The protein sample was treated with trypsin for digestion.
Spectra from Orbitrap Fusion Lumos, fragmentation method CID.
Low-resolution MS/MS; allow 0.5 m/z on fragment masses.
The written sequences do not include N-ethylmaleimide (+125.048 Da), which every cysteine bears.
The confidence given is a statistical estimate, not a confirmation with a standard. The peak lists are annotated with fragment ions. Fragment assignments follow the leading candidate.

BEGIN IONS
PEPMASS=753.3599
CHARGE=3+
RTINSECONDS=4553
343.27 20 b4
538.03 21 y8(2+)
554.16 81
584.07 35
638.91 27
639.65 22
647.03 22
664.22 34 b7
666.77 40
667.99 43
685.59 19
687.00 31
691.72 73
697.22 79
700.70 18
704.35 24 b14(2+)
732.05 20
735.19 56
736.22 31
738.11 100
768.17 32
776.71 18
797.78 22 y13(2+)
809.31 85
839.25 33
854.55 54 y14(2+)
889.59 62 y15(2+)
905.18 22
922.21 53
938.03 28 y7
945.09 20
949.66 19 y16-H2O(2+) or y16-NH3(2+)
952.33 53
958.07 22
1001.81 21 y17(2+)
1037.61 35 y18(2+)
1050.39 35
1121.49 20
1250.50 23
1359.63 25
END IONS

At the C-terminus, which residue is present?
R (arginine).

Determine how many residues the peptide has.
Length: 20 residues.

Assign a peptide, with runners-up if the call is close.
#1 AIASHALSIFGDHSDVYACR: 0.99

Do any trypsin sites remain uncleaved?
None.

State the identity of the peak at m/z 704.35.
Peak at m/z 704.35, assigned b14(2+): the first 14 residues (AIASHALSIFGDHS), charge 2+.

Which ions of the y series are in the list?
y7, y8, y13, y14, y15, y17 and y18.

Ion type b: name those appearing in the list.
b4, b7 and b14.